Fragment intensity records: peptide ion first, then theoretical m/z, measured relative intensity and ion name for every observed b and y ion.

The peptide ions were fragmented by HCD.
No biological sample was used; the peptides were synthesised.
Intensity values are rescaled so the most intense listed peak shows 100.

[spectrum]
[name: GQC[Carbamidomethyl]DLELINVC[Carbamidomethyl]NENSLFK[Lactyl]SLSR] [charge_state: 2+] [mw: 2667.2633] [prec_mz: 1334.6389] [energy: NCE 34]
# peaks
175.119 [79] = y1
186.087 [85] = b2
262.151 [62] = y2
375.235 [22] = y3
461.145 [19] = b4
462.267 [100] = y4
662.383 [86] = y5
703.272 [22] = b6
809.452 [90] = y6
1009.568 [65] = y8
1123.611 [78] = y9
1252.653 [27] = y10
1366.696 [63] = y11

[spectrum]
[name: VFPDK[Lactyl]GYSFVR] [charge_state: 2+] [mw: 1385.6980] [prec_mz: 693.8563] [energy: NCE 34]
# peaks
175.119 [26] = y1
247.144 [9] = b2
274.187 [4] = y2
421.256 [5] = y3
440.216 [1] = b7^2
459.224 [3] = b4
464.748 [4] = y7^2
508.288 [17] = y4
522.261 [1] = y8^2
570.788 [83] = y9^2
644.322 [8] = y10^2
671.351 [13] = y5
728.373 [61] = y6
928.489 [60] = y7
966.457 [2] = b8
1043.516 [67] = y8
1140.568 [100] = y9
1287.637 [2] = y10

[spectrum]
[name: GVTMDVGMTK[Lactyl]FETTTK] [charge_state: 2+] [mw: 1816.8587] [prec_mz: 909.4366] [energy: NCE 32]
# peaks
147.113 [27] = y1
157.097 [62] = b2
248.160 [4] = y2
258.145 [77] = b3
349.208 [23] = y3
389.185 [3] = b4
450.256 [38] = y4
504.212 [18] = b5
579.298 [37] = y5
603.281 [13] = b6
660.302 [8] = b7
726.367 [47] = y6
780.868 [8] = y13^2
892.390 [11] = b9
926.483 [22] = y7
1027.531 [36] = y8
1158.571 [13] = y9
1215.593 [100] = y10
1239.575 [2] = b11
1314.661 [17] = y11
1429.688 [33] = y12
1469.665 [1] = b13
1560.728 [2] = y13

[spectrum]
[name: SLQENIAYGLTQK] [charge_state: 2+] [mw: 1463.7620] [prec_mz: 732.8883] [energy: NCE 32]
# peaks
147.113 [61] = y1
201.123 [46] = b2
275.171 [15] = y2
329.182 [28] = b3
355.198 [1] = y6^2
376.219 [42] = y3
458.225 [12] = b4
489.303 [6] = y4
546.325 [47] = y5
568.801 [56] = y10^2
572.267 [6] = b5
632.830 [3] = y11^2
685.352 [17] = b6
709.388 [69] = y6
756.389 [4] = b7
780.425 [100] = y7
893.509 [18] = y8
919.452 [2] = b8
1007.552 [34] = y9
1136.595 [52] = y10
1264.653 [9] = y11

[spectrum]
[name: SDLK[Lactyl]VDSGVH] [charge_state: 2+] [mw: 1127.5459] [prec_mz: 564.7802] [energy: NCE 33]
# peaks
156.077 [100] = y1
203.066 [27] = b2
255.145 [10] = y2
312.167 [11] = y3
316.150 [20] = b3
399.199 [47] = y4
407.209 [11] = y7^2
463.751 [8] = y8^2
514.226 [52] = y5
516.266 [13] = b4
613.294 [97] = y6
615.335 [2] = b5
813.410 [56] = y7
926.494 [14] = y8
1041.521 [2] = y9